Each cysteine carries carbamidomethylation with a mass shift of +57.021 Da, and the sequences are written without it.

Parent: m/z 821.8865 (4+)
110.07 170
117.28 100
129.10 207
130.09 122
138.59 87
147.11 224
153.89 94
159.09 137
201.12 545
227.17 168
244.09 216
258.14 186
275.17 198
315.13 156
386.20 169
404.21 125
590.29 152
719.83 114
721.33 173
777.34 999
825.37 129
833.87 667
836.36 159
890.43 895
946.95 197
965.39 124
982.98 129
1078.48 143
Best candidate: KKADLHDEEDEQDILLAQDLEDMWEQK (0.99)
Molecular formula: C140H218N36O53S
Protein: Large ribosomal subunit protein mL46 (MRPL46, Q9H2W6)
Position in protein: 101-127
Taxon: Homo sapiens
Annotated peaks: {"y1": 147.11, "y2": 275.17, "y3": 404.21, "y4": 590.29, "y5": 721.33, "y6": 836.36, "y7": 965.39, "y8": 1078.48, "b2²⁺": 129.10, "b12²⁺": 719.83, "b13²⁺": 777.34, "b14²⁺": 833.87, "b15²⁺": 890.43, "b16²⁺": 946.95, "y1-NH3": 130.09, "y2-NH3": 258.14, "y3-H2O": 386.20, "b14-NH3²⁺": 825.37, "internal IL": 227.17, "internal QD": 244.09, "internal AQD": 315.13, "imm. H": 110.07, "imm. W": 159.09}

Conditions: The sample under study is from Homo sapiens. Recorded for this sample: run type: fraction series; material: kidney cortex biopsy, pooled; fraction: gel slice 18. Proteolysis: trypsin. The measurements were made on Q Exactive HF.